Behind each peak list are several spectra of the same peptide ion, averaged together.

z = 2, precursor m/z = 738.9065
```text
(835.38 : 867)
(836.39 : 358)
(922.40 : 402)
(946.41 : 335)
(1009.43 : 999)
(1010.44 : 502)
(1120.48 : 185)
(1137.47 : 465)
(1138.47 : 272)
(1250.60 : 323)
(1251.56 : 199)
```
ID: ILLQSSPGTELYR
Match confidence: probable
Calculated monoisotopic mass: 1475.7984 Da
Fragment ions: y9 = 1009.43, y7 = 835.38, y9 iso1 = 1010.44, y10 = 1137.47, y8 = 922.40, y7 iso1 = 836.39, y11 = 1250.60, y10 iso1 = 1138.47, y11 iso1 = 1251.56, y10-17 = 1120.48

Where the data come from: The sample analysed here came from Zea mays. Fragmentation by HCD. Fragment tolerance: 0.5 m/z.